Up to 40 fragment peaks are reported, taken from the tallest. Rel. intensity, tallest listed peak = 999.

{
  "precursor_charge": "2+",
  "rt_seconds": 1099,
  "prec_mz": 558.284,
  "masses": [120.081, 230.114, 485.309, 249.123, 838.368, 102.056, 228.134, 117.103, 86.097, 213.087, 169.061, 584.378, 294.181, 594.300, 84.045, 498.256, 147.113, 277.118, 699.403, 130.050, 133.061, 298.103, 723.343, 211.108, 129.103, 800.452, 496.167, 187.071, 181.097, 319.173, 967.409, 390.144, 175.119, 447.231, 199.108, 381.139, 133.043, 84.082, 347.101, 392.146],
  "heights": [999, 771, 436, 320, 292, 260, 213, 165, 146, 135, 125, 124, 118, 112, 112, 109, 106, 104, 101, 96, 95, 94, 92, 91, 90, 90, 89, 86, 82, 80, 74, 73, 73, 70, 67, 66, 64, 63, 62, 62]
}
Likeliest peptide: EGETDVPAGLK
Confidence in the match: 0.99
Competing matches: none
Backbone bonds with an ion: 6 of 10
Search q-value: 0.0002
Taxon: Myxococcus xanthus
What each peak is: 147.113 y1; 485.309 y5; 584.378 y6; 699.403 y7; 800.452 y8; 187.071 b2; 129.103 y1-H2O; 169.061 b2-H2O; 298.103 b3-H2O; 102.056 a1; 84.045 immonium E-H2O; 84.082 immonium K-NH3; 86.097 immonium L/I
Likely interfering peptide: FEDEFQSGR [z=2] - 175.119 y1; 277.118 b2; 319.173 y3; 392.146 b3; 447.231 y4; 594.300 y5; 723.343 y6; 838.368 y7; 967.409 y8

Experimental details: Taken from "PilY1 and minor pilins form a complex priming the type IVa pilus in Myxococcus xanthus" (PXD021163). Sample species: Myxococcus xanthus DK 1622. Experimental condition: strain: DK1622 derivative. For digestion, trypsin was used. Data were collected on Q Exactive.